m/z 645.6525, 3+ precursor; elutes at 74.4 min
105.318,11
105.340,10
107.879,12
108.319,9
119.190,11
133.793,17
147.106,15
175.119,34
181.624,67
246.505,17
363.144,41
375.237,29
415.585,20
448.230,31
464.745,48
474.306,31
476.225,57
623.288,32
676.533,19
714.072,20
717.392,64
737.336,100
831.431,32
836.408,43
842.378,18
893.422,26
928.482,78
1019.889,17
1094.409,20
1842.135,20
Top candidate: AN[Ammonia-loss]GHIFNVGNPNNEVTVR
Est. probability: 70%
Other contenders: other, 30%
Marked peaks: [(737.336, "b7"), (928.482, "y8"), (717.392, "y6"), (476.225, "b5"), (464.745, "y8²⁺"), (836.408, "b8"), (363.144, "b4"), (175.119, "y1"), (623.288, "b6"), (831.431, "y7"), (448.230, "a5"), (474.306, "y4"), (375.237, "y3"), (893.422, "b9")]

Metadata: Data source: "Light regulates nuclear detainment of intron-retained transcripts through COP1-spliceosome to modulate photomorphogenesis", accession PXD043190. The specimen is from Arabidopsis thaliana. Conditions of this sample: genotype: DCS2 overexpression (YFP tag); treatment: immunoprecipitation bait DCS2 (YFP tag). Peptides were generated by digestion with trypsin. Fragmentation: HCD; instrument: Orbitrap Fusion.